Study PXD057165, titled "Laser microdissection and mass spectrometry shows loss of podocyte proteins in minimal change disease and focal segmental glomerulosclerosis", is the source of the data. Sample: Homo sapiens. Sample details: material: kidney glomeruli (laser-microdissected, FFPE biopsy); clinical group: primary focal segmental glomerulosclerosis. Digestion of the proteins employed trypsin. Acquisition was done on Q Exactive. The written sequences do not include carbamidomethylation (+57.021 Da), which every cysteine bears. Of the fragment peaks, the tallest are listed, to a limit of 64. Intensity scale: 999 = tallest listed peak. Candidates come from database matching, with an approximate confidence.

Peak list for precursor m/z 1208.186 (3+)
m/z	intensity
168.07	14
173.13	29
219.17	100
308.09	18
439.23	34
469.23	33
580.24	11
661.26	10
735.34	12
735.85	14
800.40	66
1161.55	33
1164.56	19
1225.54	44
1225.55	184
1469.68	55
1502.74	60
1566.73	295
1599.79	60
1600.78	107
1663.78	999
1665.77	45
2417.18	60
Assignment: TVSDCCPDFWDFCLGVPPPFPPIQGCM[+15.9949]HGGR (uncertain)
Neutral mass: 3621.536 Da
Matched peaks:
1225.55: y11
1469.68: y13
735.34: y13 2+
1566.73: y14
1663.78: y15
1161.55: y11-CH4SO
1502.74: y14-CH4SO
1599.79: y15-CH4SO
173.13: a2
439.23: internal PPPF
661.26: internal PDFWD
735.85: y13 2+ isotope
1600.78: y15-CH4SO isotope